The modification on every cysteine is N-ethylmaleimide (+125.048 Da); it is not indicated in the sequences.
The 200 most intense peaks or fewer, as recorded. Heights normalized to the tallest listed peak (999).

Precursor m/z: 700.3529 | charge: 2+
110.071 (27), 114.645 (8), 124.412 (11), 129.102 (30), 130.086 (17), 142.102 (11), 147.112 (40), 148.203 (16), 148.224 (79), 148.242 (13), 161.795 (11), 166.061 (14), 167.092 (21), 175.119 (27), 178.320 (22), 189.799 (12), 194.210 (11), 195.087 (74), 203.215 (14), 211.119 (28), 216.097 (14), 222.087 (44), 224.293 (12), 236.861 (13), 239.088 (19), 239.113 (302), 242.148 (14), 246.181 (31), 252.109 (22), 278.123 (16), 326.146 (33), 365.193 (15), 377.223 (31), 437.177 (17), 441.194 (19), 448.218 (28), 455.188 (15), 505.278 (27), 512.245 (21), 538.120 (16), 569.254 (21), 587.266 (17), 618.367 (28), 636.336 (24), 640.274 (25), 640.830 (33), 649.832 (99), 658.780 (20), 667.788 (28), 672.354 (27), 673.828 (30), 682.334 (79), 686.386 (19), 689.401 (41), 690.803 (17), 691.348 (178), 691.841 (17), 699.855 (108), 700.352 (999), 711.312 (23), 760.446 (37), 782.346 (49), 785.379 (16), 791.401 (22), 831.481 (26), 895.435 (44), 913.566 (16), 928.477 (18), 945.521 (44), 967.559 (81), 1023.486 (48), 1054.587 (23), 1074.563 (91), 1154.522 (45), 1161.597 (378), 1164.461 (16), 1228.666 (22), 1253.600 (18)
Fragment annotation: y1 147.112, y2 246.181, y3 377.223, y4 505.278, y5 618.367, y6 689.401, y7 760.446, y8 831.481, y9 945.521, y10 1074.563, y11 1161.597, y12(2+) 649.832, b2 239.113, b3 326.146, b4 455.188, b6 640.274, b7 711.312, b8 782.346, b9 895.435, b9(2+) 448.218, b10 1023.486, b10(2+) 512.245, b11 1154.522, b12 1253.600, y1-H2O 129.102, y1-NH3 130.086, y9-NH3 928.477, y12-H2O(2+) 640.830, b4-H2O 437.177, b11-NH3(2+) 569.254, a2 211.119, parent-H2O(2+) 691.348, parent-NH3(2+) 691.841, parent(2+) 700.352, internal LQ 242.148, immonium H 110.071
Rank 1: THSENAAALQMVK
Estimated probability: 99%
Matched intensity: 73%
From protein: PRP1 splicing factor, N-terminal-domain containing protein (FGENESH: predicted gene_11.152, A0A0K3CMW4)
Protein positions: 653-665

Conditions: Organisms in this study: Yarrowia lipolytica and Rhodotorula toruloides. Recorded for this sample: strain: IFO0880; material: cells; method: label-free data-dependent acquisition, Orbitrap Fusion Lumos. The protease used was trypsin. MS2 fragmentation method: HCD.